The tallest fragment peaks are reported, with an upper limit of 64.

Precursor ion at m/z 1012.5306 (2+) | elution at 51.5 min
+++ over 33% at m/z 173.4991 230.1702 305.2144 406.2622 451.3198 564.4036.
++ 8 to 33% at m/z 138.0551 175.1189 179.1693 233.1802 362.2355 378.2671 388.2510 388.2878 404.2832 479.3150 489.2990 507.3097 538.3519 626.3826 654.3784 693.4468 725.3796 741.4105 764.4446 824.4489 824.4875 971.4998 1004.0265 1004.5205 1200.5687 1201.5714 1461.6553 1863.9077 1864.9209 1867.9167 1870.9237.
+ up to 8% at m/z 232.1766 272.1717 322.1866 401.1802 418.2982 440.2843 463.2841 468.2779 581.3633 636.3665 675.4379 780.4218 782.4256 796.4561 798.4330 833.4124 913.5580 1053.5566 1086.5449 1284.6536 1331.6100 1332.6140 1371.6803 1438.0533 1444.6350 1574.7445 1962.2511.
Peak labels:
- y1 +K(tmtpro), 451.3198
- y2 +I, 564.4036
- y3 +E, 693.4468
- y4 +M, 824.4875
- y6 +ND, 1053.5566
- b1 +(tmtpro)-T, 406.2622
- b2 +T, 507.3097
- b3 +F, 654.3784
- b4 +S, 741.4105
- b6 +TE, 971.4998
- b8 +ND, 1200.5687
- b9 +M, 1331.6100
- y3-H2O, 675.4379
- b2-H2O, 489.2990
- b3-H2O, 636.3665
- b5-H2O, 824.4489
- a1, 378.2671
- a2, 479.3150
- a3, 626.3826
- intact tag, 305.2144
- b8 13C, 1201.5714
- b9 13C, 1332.6140
Best match: (tmtpro)-TTFSTENDMEIK(tmtpro), 0.99
PTMs: a TMTpro tag on the N-terminus and a TMTpro tag on K12
Precursor error: +1.8 ppm
Matched intensity: 52%
Taxon: Rattus norvegicus
Neutral mass: 2023.047 Da
Order not shown by the fragments: T5-E6, N7-D8

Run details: The sample comes from Rattus norvegicus. Sample details: material: whole brain. The proteins had been digested by trypsin. The mass spectrometer used was Orbitrap Fusion, with HCD as the fragmentation method.